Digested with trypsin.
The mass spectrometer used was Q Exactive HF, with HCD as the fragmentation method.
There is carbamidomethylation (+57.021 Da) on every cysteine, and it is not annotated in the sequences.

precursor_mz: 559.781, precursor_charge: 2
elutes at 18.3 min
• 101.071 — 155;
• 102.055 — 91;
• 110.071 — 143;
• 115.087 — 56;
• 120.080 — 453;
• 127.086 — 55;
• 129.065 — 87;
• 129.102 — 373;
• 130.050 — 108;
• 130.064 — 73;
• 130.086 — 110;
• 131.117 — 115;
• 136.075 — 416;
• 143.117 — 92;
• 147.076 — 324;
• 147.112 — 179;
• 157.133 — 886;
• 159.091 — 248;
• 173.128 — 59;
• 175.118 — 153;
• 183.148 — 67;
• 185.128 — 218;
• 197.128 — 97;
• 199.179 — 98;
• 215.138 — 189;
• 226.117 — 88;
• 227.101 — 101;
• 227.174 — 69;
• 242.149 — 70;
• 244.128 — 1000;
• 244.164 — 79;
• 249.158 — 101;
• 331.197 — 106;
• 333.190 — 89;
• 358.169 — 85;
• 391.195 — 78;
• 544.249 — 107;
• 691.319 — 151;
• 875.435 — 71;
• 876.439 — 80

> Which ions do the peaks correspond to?
147.076 = y(1), 244.128 = y(2), 391.195 = y(3), 185.128 = b(2), 875.435 = b(7), 129.065 = y(1)-H2O, 130.050 = y(1)-NH3, 226.117 = y(2)-H2O, 227.101 = y(2)-NH3, 157.133 = a(2), 358.169 = internal NDK, 544.249 = internal NDKW, 101.071 = imm Q, 120.080 = imm F, 159.091 = imm W

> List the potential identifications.
AINDKWFPQ
Confidence in the match: near certain, 99%
Competing matches: none in contention

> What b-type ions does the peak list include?
b2 and b7.

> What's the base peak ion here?
m/z 244.128 represents y(2), namely the last 2 residues (PQ), charge 1+.

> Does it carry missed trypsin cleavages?
Total missed: 1 (after K5).